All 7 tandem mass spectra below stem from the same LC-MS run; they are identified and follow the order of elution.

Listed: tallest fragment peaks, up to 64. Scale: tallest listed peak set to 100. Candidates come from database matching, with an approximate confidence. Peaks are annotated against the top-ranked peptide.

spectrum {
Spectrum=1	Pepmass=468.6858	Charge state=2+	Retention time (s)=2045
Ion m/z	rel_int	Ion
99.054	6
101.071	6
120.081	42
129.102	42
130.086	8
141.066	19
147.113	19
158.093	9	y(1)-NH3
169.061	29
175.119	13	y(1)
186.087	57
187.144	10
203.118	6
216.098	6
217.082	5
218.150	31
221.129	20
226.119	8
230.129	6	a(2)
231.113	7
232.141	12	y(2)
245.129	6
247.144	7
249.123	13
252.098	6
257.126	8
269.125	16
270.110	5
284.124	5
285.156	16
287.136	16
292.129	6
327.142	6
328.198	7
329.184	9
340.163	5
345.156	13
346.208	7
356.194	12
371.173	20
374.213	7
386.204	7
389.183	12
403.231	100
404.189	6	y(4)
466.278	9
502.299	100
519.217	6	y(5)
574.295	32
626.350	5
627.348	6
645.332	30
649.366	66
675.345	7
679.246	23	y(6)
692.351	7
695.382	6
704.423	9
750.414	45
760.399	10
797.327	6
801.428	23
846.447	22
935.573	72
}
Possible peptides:
* AWC[Carbamidomethyl]DGDGR: 0.90
Calculated monoisotopic mass: 935.3556 Da
Matched intensity: 6%
Backbone bonds with an ion: 5 of 7
Precursor neutral mass: 935.357 Da
Residues the ladder does not order: A1-W2, G5-D6
Probable co-eluting peptide: ANTFVGQAK/2 at m/z 468.25, with y(1) at 147.11, b(2) at 186.09, y(2) at 218.15, b(3) at 287.14, y(3) at 346.21, y(4) at 403.23, y(5) at 502.30, y(6) at 649.37, y(7) at 750.41

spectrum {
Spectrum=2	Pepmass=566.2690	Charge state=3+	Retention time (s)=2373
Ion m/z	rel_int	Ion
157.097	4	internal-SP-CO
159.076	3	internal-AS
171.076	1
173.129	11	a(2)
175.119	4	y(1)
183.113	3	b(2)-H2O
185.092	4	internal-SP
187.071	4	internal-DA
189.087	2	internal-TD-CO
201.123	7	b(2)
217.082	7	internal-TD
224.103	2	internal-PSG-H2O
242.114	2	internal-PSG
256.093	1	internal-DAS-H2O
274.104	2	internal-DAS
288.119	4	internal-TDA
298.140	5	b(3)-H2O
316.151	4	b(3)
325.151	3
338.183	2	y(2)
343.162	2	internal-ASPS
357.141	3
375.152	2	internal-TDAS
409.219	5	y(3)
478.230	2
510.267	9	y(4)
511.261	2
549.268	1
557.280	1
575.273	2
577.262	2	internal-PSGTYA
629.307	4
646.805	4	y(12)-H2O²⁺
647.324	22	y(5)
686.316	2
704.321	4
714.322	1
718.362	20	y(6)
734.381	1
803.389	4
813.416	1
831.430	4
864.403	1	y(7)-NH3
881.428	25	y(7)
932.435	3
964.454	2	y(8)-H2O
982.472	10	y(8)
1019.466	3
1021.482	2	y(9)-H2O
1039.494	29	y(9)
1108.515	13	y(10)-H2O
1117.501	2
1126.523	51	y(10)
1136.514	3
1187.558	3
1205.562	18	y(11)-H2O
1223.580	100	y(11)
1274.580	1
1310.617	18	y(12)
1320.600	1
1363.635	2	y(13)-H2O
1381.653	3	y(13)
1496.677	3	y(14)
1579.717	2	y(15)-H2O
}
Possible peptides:
* VTDASPSGTYAHTAYR: 0.99
Calculated monoisotopic mass: 1695.7853 Da
Matched intensity: 89%
Backbone bonds with an ion: 14 of 15
Precursor neutral mass: 1695.785 Da
Residues the ladder does not order: V1-T2

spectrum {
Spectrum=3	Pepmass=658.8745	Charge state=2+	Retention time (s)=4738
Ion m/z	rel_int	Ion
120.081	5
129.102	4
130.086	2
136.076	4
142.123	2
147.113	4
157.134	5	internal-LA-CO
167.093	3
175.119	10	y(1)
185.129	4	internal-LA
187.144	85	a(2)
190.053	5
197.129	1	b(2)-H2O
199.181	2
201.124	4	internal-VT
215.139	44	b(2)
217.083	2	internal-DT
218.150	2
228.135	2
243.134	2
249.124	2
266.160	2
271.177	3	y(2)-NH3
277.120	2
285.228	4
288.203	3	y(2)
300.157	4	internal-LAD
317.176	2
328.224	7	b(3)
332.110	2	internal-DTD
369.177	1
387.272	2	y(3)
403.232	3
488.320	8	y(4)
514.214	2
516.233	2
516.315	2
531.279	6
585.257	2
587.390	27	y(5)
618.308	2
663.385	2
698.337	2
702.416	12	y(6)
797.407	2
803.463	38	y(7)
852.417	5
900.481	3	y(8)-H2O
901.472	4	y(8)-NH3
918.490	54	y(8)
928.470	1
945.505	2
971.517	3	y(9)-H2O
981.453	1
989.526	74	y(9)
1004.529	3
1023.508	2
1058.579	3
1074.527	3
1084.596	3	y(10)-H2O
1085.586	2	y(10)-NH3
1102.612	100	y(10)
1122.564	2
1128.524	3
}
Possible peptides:
* TILADTDVTVLR: 0.99
Calculated monoisotopic mass: 1315.7347 Da
Matched intensity: 84%
Backbone bonds with an ion: 10 of 11
Precursor neutral mass: 1315.734 Da
Residues the ladder does not order: T1-I2

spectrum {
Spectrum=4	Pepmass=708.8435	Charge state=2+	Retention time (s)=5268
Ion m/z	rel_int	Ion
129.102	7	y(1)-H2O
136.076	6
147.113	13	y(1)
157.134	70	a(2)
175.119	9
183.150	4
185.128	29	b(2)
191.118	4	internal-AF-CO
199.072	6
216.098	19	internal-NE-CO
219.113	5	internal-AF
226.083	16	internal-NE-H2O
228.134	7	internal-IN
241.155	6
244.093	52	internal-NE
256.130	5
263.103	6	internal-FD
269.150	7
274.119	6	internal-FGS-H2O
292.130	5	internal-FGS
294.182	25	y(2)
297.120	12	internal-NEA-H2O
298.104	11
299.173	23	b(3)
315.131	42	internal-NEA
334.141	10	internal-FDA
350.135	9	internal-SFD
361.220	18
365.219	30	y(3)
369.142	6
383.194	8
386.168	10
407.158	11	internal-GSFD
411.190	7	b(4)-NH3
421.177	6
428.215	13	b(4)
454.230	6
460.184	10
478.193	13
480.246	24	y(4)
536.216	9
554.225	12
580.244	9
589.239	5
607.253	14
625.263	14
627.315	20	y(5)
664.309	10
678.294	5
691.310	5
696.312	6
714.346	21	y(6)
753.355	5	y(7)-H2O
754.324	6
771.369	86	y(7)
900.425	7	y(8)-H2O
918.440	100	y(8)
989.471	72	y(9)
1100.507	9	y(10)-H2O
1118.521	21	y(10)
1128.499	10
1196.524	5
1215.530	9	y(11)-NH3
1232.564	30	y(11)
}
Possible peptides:
* AINEAFGSFDAFK: 0.99
Calculated monoisotopic mass: 1415.6721 Da
Matched intensity: 78%
Backbone bonds with an ion: 11 of 12
Precursor neutral mass: 1415.672 Da
Residues the ladder does not order: A1-I2

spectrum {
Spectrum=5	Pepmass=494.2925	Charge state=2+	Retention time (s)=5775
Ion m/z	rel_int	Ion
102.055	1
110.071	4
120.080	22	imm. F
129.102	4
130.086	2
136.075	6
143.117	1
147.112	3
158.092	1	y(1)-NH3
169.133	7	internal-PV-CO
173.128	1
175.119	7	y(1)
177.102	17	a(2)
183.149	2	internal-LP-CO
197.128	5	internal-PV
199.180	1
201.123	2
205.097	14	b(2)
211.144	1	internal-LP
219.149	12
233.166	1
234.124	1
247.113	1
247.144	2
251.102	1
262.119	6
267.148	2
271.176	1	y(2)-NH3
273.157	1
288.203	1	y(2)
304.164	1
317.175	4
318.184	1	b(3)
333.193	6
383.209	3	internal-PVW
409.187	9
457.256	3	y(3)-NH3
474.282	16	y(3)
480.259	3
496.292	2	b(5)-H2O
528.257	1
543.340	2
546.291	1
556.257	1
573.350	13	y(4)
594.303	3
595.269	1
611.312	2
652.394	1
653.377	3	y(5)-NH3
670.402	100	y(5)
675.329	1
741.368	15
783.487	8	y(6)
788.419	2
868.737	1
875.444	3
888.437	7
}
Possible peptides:
* GFLPVWIR: 0.99
Calculated monoisotopic mass: 986.5702 Da
Matched intensity: 66%
Backbone bonds with an ion: 6 of 7
Precursor neutral mass: 986.570 Da
Residues the ladder does not order: G1-F2
Probable co-eluting peptide: VFFNFWK/2 at m/z 494.26, with y(1) at 147.11, b(2) at 247.14, y(2) at 333.19, y(3) at 480.26, y(4) at 594.30, y(5) at 741.37, y(6) at 888.44

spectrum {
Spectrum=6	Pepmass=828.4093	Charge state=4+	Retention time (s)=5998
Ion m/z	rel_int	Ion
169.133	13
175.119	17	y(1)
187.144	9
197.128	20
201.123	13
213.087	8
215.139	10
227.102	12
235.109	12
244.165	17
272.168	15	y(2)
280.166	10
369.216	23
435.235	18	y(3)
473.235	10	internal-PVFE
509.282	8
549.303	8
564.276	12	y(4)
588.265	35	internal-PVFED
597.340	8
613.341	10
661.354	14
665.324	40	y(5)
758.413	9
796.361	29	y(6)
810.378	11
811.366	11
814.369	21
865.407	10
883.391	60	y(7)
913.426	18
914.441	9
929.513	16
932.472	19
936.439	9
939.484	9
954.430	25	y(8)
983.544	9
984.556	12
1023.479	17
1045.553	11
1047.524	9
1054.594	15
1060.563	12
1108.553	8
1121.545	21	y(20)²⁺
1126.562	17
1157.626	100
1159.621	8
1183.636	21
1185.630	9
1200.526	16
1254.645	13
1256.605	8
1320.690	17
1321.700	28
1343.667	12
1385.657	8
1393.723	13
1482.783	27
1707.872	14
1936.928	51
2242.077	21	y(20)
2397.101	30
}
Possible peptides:
* GVPVFEDPEVPPPRPTSPVLDMASMTEYPR: 0.90
Calculated monoisotopic mass: 3309.6050 Da
Matched intensity: 27%
Backbone bonds with an ion: 9 of 29
Precursor neutral mass: 3309.608 Da
Residues the ladder does not order: G1-V10, P11-M22

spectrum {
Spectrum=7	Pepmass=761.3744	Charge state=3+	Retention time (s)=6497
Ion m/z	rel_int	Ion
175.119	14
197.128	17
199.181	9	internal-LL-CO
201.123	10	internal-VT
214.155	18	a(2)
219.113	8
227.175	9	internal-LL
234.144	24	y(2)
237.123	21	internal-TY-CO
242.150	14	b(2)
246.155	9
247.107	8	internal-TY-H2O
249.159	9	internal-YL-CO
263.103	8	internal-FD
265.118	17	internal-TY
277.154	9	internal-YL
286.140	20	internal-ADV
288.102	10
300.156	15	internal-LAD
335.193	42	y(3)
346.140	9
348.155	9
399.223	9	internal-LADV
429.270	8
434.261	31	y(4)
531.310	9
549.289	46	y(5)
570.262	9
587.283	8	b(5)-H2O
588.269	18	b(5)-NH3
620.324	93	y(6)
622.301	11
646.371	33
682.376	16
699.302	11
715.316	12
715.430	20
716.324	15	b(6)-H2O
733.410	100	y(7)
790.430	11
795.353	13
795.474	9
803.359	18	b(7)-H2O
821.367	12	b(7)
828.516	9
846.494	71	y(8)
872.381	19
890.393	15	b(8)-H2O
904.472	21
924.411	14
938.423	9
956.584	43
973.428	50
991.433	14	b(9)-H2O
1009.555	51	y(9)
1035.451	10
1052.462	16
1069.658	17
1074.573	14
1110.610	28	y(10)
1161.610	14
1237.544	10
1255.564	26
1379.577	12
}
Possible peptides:
* QLFDTESSTYTYLLADVTSK: 0.99
Calculated monoisotopic mass: 2281.1002 Da
Matched intensity: 59%
Backbone bonds with an ion: 11 of 19
Precursor neutral mass: 2281.101 Da
Residues the ladder does not order: Q1-L2, F3-S7, S8-Y10, S19-K20
Probable co-eluting peptide: MSSFIGAIAIGDLVK/2 at m/z 761.42, with y(5) at 531.31, y(7) at 715.43, y(8) at 828.52, y(10) at 956.58, y(11) at 1069.66

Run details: Experimental condition: organism: Cuerna striata; material: spermatostyles (pooled from several males); extract: SDS-PAGE gel slice, in-gel tryptic digest; fraction: gel slice 3. Digestion: trypsin. Which instrument? Orbitrap Fusion Lumos.